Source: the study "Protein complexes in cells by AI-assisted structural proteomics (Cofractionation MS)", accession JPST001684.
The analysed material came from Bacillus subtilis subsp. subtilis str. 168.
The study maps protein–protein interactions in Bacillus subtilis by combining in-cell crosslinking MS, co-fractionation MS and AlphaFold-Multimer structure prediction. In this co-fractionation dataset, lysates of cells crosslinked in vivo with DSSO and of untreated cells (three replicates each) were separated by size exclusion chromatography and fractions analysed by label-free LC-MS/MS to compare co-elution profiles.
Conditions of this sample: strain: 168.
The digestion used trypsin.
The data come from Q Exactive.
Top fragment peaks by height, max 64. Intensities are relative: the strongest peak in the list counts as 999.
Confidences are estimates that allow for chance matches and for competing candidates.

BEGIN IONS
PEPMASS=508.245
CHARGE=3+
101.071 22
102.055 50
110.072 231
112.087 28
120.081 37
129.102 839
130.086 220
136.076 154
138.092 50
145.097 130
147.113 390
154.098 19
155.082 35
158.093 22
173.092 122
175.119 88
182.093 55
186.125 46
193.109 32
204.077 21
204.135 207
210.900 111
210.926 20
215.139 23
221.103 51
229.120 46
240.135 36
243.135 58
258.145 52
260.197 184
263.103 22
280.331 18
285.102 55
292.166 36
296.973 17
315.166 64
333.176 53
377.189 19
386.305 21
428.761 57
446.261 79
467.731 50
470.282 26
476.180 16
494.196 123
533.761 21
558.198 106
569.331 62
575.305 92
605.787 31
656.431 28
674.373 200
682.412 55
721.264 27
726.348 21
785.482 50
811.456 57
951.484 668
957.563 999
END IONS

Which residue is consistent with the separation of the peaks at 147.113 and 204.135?
The gap amounts to 57.022; the matching residue is glycine (G) at residue mass 57.021.

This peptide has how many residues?
Number of residues: 13.

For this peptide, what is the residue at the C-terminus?
Lysine, i.e. K.

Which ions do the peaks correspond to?
147.113 y1, 204.135 y2, 333.176 y3, 446.261 y4, 575.305 y5, 674.373 y6, 285.102 b2, 558.198 b5, 721.264 b6, 129.102 y1-18, 130.086 y1-17, 186.125 y2-18, 315.166 y3-18, 221.103 b2-64, 494.196 b5-64, 102.055 Imm-E, 110.072 Imm-H, 136.076 Imm-Y

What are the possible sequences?
- HM[+15.9949]GTDYKVEIEGK | very high

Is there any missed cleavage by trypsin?
Missed after K7; count 1.

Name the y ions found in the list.
y1, y2, y3, y4, y5 and y6.

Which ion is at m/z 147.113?
The peak at m/z 147.113 is the ion y1, which here means the last residue (K), charge 1+.